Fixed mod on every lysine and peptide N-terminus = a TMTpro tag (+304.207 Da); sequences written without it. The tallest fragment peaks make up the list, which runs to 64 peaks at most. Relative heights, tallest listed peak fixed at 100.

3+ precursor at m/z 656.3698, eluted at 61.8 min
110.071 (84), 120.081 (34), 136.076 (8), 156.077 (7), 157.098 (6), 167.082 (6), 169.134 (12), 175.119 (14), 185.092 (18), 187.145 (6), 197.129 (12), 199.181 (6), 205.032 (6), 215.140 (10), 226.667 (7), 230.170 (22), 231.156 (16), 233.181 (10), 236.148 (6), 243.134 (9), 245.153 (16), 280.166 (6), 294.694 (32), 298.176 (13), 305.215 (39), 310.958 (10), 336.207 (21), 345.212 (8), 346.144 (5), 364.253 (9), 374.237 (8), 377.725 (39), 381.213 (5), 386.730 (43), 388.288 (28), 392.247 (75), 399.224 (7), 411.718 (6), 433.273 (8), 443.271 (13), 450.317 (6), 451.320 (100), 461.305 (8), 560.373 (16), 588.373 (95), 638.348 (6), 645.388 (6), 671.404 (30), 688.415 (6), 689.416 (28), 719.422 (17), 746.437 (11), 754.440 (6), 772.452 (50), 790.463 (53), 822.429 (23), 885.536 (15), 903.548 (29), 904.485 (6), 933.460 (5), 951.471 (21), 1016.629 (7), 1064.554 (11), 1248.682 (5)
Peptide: SPVTTLLECMHK
How sure: 0.99
Could also be: none found
Modified residues: only the fixed ones; Formula: C74[13C]14H149N17[15N]4O24S2; Mass error: -0.1 ppm; Explained intensity: 67%; Residues the ladder does not order: P2-V3
Identified fragments:
| m/z | ion |
|---|---|
| 110.071 | imm(H) |
| 169.134 | int(PV-CO) |
| 187.145 | int(TL-CO) |
| 197.129 | int(PV) |
| 215.140 | int(TL) |
| 243.134 | int(LE) |
| 280.166 | int(PVT-H2O) |
| 294.694 | y2++ |
| 298.176 | int(PVT) |
| 305.215 | tag ion |
| 346.144 | int(LEC) |
| 364.253 | a1 |
| 392.247 | b1 |
| 399.224 | int(PVTT) |
| 411.718 | y4++ |
| 451.320 | y1 |
| 461.305 | a2 |
| 560.373 | a3 |
| 588.373 | b3 |
| 671.404 | b4-H2O |
| 689.416 | b4 |
| 719.422 | y3 |
| 772.452 | b5-H2O |
| 790.463 | b5 |
| 822.429 | y4 |
| 885.536 | b6-H2O |
| 903.548 | b6 |
| 933.460 | y5-H2O |
| 951.471 | y5 |
| 1016.629 | b7 |
| 1064.554 | y6 |
| 1248.682 | b9 |

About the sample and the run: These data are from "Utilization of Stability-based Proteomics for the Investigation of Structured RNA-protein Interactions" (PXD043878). The sample material stems from Homo sapiens. Experimental condition: strain: LNCaP; material: nuclear lysate. The proteins had been digested by trypsin. The fragmentation method was HCD, and the measurements were made on Orbitrap Exploris 480.